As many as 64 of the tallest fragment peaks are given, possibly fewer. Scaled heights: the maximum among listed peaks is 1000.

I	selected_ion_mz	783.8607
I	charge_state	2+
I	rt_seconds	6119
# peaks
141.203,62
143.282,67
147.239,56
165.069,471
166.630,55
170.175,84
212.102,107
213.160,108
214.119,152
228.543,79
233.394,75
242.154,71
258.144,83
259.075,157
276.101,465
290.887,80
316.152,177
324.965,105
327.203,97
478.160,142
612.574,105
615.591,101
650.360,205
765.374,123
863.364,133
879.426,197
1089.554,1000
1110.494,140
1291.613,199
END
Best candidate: M[Oxidation]QSDPLNDAMSTIK
Certainty: strong
PTMs: oxidation on M1 | Elemental formula: C63H107N17O25S2 | Cleavages seen: 5 of 13 | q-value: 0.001 | Protein: Small ribosomal subunit protein uS8 (rps8p, R9T5J3)
Peak annotations: 212.10 = b2-CH4SO | 259.08 = b2-NH3 | 276.10 = b2 | 478.16 = b4 | 650.36 = y6 | 765.37 = y7 | 879.43 = y8 | 1089.55 = y10 | 1291.61 = y12

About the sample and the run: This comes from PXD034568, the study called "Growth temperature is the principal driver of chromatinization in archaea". Digestion protease: trypsin. Setup: Q Exactive, HCD.